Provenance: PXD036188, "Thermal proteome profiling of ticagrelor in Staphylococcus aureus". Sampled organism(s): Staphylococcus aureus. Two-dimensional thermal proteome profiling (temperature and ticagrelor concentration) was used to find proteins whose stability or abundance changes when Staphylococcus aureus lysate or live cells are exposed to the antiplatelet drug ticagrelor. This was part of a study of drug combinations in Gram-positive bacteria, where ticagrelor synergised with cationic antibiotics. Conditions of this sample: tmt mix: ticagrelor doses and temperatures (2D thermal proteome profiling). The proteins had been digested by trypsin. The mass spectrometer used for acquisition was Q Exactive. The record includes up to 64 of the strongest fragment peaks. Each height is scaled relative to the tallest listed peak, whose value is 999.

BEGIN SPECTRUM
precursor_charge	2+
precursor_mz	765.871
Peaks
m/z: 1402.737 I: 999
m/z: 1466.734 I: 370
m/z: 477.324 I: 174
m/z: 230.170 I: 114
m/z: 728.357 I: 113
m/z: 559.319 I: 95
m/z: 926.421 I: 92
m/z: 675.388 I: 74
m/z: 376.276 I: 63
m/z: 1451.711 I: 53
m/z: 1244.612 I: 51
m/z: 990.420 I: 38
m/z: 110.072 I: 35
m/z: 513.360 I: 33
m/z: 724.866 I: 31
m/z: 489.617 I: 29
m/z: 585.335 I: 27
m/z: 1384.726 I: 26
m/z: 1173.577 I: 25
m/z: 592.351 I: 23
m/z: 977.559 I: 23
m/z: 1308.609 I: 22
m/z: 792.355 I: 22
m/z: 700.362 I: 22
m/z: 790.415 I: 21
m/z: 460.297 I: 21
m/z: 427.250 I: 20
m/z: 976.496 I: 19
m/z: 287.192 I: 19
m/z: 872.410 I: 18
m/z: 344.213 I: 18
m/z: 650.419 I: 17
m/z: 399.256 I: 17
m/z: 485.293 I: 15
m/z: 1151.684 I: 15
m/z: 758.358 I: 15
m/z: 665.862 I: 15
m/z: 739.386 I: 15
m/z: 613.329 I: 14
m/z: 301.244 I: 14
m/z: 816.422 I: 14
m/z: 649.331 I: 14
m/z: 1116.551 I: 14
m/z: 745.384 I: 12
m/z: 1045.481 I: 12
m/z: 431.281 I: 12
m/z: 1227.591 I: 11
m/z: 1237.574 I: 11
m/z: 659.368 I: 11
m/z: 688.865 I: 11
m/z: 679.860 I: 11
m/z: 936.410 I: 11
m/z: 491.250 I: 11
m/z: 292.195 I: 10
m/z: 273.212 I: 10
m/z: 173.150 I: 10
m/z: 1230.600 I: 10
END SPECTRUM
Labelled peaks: 230.170 [cleaved tag], 287.192 [b1], 344.213 [b2], 376.276 [y1], 427.250 [b3-CH4SO], 460.297 [y2-NH3], 477.324 [y2], 491.250 [b3], 592.351 [y3], 613.329 [b4-CH4SO], 675.388 [y4-CH4SO], 728.357 [b5-CH4SO], 739.386 [y4], 790.415 [y5-CH4SO], 792.355 [b5], 976.496 [y6-CH4SO], 990.420 [b7-CH4SO]
Sequence: [TMT6plex]-GGM[Oxidation]WDM[Oxidation]DTK[TMT6plex]
Estimated confidence: 90%
Alternatives: none
Mods: a TMT 6/10/11-plex tag on the N-terminus, oxidation on M3, oxidation on M6 and a TMT 6/10/11-plex tag on K9
Molecular formula: C59[13C]8H105N13[15N]2O21S2
Calculated mass: 1529.7260 Da
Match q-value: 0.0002